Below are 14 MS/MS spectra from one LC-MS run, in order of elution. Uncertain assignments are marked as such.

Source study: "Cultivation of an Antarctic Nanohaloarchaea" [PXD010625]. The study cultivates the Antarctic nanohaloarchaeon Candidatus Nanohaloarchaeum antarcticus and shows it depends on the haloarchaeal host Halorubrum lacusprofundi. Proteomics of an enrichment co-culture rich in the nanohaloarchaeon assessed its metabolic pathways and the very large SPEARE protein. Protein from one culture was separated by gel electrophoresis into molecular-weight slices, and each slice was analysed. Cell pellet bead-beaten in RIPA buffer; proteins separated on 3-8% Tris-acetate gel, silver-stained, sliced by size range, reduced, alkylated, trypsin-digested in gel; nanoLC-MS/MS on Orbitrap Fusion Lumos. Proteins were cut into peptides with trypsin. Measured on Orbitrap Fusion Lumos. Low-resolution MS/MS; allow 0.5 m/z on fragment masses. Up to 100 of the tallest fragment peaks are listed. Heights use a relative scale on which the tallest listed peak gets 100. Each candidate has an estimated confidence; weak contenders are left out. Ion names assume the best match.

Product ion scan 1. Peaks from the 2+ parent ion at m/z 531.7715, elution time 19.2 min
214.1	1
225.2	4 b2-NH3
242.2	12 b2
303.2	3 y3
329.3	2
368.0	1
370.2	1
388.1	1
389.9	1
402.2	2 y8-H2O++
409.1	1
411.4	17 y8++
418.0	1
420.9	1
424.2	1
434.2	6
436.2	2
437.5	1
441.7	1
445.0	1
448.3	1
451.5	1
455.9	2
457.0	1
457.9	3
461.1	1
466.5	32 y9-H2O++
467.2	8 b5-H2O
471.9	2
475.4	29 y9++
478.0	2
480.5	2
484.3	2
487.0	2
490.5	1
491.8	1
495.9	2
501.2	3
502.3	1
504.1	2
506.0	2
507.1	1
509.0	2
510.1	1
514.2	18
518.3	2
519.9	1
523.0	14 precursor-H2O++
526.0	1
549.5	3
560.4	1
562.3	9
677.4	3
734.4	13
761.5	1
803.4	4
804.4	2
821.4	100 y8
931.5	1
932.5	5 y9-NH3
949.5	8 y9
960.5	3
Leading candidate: IQAGDKM(+15.99)AGR
Probability: 0.75
Alternative assignments: n/a

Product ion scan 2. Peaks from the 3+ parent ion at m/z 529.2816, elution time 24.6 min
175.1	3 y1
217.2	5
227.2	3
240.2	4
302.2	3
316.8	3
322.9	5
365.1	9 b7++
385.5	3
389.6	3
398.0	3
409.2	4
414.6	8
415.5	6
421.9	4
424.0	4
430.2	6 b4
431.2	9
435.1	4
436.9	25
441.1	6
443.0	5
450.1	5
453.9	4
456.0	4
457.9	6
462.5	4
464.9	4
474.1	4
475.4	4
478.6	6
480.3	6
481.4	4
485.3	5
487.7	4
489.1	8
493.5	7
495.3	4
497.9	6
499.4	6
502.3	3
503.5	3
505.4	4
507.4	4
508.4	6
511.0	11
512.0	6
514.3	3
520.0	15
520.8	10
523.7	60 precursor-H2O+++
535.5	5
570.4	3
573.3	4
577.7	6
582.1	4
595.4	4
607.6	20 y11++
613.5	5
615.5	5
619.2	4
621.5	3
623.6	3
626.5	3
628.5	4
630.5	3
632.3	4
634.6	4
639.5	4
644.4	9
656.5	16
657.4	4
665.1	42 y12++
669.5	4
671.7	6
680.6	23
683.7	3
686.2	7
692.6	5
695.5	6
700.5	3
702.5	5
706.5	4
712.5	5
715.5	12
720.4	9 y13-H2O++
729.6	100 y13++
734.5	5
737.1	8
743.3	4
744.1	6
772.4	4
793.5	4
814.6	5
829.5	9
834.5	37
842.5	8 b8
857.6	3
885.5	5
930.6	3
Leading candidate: KEDGSLVLNPSRDR
Probability: 0.55
Alternative assignments: n/a

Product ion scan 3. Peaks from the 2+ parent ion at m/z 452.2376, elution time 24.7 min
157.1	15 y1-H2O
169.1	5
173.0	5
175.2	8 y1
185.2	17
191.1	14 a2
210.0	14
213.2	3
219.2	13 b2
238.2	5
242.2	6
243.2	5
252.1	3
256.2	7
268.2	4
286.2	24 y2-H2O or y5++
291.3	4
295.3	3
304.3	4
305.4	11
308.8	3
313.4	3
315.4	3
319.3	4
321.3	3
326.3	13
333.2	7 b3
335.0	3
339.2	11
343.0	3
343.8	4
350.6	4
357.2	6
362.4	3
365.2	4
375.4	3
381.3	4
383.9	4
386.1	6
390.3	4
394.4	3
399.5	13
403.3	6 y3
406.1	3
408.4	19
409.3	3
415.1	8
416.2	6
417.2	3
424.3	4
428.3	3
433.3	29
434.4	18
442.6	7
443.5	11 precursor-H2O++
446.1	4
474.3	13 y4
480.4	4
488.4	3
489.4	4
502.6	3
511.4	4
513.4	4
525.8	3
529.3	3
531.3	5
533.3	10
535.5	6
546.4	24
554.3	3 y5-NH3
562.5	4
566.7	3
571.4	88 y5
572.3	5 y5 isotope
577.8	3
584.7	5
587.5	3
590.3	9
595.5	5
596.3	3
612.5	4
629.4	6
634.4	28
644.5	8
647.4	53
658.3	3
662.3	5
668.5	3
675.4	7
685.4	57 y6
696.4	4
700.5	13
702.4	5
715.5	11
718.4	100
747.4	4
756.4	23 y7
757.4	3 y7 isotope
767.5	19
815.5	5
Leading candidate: FANPAVER
Probability: 0.98
Alternative assignments: n/a
PTMs: none; Elemental formula: C40H62N12O12; Explained intensity: 30%

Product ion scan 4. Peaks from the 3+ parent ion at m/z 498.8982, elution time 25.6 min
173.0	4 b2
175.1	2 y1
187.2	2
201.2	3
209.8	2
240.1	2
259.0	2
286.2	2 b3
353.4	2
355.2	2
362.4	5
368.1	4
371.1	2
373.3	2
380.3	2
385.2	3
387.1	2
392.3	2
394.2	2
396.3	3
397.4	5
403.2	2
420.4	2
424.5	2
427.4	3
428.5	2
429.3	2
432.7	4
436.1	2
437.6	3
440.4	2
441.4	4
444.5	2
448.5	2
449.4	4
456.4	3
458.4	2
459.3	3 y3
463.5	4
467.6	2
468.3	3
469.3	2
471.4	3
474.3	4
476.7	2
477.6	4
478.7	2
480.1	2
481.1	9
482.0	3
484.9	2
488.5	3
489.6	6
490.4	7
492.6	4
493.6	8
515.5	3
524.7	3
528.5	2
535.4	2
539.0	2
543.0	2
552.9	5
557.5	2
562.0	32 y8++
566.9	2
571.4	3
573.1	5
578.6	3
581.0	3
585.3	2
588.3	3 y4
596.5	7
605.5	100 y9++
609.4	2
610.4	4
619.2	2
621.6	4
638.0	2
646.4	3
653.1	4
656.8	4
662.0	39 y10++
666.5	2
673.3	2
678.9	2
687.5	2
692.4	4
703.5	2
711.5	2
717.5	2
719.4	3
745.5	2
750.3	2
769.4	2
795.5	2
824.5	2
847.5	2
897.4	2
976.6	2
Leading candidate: GDLSEEEFEQRR
Probability: 0.98
Alternative assignments: n/a
PTMs: none; Elemental formula: C61H95N19O25; Explained intensity: 41%

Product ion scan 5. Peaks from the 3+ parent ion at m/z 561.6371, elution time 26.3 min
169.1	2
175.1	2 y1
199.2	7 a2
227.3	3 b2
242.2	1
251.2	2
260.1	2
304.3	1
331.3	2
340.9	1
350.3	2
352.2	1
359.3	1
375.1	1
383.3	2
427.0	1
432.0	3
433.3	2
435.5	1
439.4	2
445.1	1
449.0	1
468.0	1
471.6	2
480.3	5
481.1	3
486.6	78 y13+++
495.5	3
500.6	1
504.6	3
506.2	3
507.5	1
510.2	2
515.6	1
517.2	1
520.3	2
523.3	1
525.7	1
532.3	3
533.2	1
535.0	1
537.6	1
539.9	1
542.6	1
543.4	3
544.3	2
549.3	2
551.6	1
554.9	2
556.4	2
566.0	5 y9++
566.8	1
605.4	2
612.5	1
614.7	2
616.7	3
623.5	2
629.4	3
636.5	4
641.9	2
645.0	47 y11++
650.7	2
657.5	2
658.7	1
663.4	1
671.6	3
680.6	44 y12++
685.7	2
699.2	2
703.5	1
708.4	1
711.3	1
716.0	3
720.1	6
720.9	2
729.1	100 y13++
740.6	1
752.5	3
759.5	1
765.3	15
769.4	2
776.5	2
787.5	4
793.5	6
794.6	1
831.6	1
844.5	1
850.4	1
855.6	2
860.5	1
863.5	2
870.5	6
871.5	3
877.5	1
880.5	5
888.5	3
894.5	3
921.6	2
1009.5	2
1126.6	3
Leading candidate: LIPAGTGLAYHEERR
Probability: 0.98
Alternative assignments: n/a
PTMs: none; Elemental formula: C74H119N23O22; Explained intensity: 58%

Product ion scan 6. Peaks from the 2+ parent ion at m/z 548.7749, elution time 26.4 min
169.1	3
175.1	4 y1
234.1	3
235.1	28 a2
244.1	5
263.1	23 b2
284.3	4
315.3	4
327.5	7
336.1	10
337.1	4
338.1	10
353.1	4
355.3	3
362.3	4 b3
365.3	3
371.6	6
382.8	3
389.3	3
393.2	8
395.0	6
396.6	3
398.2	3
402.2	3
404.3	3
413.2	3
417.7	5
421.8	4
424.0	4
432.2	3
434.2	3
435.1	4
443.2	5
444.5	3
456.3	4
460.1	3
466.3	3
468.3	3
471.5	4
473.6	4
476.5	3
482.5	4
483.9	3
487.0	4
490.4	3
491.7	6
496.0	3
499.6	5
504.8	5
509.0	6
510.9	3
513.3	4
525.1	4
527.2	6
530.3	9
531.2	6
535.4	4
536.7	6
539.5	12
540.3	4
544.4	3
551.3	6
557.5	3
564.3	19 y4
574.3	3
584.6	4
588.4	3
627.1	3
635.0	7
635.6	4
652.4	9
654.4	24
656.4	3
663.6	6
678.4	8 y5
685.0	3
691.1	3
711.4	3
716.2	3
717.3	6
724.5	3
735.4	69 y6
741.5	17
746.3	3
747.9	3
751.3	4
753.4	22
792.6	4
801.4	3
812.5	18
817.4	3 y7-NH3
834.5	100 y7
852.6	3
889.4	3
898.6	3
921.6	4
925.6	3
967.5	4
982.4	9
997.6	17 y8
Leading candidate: VYVGNPYER
Probability: 0.90
Alternative assignments: n/a
PTMs: none; Elemental formula: C50H73N13O15; Explained intensity: 38%

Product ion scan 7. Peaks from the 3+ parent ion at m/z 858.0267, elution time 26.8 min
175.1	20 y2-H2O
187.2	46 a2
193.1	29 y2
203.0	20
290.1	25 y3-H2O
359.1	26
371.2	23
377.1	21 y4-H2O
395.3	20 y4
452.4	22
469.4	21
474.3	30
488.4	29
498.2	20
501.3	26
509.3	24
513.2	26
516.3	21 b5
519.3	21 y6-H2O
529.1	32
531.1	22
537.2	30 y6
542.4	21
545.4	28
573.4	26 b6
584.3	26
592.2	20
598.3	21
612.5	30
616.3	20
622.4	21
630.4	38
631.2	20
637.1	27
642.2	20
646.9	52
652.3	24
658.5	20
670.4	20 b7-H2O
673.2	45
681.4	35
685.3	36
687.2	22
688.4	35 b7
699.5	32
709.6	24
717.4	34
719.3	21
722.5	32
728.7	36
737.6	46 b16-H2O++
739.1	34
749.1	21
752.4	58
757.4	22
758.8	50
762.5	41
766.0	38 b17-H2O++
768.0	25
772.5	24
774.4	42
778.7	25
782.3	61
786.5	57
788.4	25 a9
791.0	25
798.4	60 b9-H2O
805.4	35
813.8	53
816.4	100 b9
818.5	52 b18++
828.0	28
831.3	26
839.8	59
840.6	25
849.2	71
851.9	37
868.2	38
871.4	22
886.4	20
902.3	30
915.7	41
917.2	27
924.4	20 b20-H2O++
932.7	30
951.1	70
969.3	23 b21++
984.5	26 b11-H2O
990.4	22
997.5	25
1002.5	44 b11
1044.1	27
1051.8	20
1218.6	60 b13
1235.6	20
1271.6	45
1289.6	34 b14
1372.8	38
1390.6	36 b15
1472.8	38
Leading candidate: TLDGEGDGAGETDATTGSTEAVAASDSS
Probability: 0.90
Alternative assignments: n/a
PTMs: none; Elemental formula: C99H158N28O52; Explained intensity: 27%

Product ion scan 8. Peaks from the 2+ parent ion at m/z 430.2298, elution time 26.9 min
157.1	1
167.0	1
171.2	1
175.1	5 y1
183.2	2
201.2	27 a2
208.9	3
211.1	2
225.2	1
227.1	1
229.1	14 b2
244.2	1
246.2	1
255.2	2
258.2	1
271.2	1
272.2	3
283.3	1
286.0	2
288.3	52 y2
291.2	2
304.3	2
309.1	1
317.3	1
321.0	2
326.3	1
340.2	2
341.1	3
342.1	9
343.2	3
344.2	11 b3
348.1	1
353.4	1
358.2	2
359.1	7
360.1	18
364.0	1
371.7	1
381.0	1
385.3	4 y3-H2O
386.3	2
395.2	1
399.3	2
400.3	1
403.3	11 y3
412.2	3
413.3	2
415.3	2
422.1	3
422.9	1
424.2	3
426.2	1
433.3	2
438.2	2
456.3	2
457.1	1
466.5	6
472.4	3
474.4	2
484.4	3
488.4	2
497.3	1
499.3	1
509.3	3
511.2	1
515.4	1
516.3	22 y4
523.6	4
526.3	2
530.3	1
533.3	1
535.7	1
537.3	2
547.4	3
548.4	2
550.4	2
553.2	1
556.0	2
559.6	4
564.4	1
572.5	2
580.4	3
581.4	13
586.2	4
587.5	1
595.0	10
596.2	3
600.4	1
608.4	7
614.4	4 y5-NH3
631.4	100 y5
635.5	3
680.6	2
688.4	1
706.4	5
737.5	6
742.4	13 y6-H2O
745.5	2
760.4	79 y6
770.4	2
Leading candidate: VEDIDLR
Probability: 0.90
Alternative assignments: n/a
PTMs: none; Elemental formula: C36H62N10O14; Explained intensity: 60%

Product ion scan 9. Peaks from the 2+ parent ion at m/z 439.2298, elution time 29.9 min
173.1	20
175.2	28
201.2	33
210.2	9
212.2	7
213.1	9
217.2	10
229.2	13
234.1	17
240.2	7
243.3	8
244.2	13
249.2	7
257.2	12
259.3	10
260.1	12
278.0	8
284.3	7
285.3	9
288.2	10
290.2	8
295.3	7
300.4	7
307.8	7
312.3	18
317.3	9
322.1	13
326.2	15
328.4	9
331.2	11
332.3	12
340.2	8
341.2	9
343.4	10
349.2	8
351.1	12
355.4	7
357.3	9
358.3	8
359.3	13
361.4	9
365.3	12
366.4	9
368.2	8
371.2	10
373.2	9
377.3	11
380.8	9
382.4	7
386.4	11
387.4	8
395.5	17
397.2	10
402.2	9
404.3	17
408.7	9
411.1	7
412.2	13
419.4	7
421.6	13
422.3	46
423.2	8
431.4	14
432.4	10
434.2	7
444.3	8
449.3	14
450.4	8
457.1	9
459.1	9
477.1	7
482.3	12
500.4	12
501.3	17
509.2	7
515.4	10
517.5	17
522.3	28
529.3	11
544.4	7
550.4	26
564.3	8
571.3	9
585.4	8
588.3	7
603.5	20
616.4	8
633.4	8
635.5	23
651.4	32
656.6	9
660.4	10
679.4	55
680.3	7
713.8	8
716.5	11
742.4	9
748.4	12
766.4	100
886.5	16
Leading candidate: none found

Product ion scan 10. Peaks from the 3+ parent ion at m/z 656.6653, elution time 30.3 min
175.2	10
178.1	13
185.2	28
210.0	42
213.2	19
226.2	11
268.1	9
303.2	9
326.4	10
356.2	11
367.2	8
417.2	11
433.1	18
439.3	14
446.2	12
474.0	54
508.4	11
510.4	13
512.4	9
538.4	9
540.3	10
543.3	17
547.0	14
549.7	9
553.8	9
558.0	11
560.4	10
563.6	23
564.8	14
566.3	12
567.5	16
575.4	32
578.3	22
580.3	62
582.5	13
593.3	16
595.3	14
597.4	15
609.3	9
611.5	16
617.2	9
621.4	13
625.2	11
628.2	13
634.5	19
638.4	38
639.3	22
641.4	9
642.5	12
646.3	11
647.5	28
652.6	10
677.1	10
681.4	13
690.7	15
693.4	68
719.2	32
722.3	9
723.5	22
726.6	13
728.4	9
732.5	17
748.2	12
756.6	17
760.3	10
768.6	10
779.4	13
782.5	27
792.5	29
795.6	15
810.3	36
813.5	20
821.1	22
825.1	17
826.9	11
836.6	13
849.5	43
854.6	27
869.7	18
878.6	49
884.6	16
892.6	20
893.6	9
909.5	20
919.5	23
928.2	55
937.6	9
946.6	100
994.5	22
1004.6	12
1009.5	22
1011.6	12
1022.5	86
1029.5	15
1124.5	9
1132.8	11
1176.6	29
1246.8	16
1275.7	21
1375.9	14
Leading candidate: unknown

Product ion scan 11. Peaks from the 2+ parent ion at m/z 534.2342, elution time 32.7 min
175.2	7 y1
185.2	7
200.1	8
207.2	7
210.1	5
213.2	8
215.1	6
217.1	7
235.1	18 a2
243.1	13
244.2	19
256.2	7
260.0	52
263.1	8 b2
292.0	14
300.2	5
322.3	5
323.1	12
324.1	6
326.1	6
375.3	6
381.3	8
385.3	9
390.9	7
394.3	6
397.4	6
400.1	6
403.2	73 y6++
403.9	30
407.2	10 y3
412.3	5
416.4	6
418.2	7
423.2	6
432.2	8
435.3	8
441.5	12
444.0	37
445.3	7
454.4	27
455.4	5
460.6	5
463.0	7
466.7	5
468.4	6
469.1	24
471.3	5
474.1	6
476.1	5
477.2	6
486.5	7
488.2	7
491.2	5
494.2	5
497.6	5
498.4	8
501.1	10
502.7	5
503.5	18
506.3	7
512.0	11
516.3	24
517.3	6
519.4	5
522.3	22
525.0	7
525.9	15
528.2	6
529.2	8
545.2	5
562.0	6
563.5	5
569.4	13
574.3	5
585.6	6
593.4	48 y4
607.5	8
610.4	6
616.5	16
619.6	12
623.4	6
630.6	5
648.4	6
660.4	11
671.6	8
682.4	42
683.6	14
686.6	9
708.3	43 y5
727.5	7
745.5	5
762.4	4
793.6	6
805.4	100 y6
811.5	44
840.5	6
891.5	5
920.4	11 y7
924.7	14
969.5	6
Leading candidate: FDPDWMTR
Probability: 0.85
Alternative assignments: n/a
PTMs: none; Elemental formula: C48H66N12O14S; Explained intensity: 26%

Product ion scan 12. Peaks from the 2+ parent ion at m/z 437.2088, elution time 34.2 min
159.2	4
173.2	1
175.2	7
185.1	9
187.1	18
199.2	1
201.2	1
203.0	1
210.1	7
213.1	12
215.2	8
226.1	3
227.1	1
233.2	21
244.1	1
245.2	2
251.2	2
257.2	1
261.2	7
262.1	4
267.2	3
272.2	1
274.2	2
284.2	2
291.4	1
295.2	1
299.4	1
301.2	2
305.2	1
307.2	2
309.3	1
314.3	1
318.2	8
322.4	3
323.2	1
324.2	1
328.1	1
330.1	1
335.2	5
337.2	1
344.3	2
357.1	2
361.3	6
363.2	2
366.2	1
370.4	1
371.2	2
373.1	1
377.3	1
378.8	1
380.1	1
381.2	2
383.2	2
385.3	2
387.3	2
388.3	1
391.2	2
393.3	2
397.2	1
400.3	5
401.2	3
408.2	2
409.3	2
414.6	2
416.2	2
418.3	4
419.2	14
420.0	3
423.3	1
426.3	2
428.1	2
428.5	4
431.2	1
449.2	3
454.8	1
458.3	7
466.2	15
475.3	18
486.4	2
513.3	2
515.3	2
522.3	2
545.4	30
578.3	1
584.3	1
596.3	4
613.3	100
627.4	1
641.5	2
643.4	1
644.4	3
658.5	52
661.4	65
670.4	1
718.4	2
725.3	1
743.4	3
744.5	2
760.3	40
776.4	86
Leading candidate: no reliable match

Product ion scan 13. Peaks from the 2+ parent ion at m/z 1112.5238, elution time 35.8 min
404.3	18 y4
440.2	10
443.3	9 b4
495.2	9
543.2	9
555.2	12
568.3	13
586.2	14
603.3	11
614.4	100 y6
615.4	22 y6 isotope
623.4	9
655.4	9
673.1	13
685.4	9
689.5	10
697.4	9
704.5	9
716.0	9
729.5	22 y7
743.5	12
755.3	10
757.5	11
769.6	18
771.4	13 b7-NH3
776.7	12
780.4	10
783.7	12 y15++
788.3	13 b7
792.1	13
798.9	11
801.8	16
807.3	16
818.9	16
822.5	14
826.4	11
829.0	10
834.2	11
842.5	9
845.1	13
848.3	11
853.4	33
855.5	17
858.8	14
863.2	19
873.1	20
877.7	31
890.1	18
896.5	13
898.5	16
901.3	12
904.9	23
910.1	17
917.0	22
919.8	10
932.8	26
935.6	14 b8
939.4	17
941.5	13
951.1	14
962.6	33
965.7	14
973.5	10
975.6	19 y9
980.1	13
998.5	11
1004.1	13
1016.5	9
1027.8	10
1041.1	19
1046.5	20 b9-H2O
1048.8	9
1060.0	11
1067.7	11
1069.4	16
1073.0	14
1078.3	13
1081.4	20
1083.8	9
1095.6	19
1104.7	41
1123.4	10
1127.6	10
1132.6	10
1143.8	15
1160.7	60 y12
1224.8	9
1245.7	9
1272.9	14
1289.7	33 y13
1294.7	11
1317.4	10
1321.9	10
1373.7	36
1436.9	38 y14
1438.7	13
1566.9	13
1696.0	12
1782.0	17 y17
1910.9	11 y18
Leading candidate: GQQESEEFEGGAVFDPITGVK
Probability: 0.99
Alternative assignments: n/a
PTMs: none; Elemental formula: C97H146N24O36; Explained intensity: 26%

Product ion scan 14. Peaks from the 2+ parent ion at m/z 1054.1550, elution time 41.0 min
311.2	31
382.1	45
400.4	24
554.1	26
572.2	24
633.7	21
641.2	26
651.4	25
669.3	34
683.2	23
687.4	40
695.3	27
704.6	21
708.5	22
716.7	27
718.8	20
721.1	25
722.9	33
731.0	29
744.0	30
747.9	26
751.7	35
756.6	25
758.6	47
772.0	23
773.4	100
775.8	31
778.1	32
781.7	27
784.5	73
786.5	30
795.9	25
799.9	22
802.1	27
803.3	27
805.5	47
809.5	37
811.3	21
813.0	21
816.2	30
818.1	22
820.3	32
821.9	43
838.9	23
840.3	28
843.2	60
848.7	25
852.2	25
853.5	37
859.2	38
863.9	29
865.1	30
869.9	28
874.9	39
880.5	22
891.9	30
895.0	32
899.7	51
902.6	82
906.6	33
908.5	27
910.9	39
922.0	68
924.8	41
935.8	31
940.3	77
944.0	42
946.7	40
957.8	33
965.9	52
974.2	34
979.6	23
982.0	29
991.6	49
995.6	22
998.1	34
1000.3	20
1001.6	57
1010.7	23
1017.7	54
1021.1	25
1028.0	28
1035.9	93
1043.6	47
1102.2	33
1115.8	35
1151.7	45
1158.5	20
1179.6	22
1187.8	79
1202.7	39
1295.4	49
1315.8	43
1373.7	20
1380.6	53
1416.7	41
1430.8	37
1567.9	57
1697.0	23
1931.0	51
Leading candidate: none found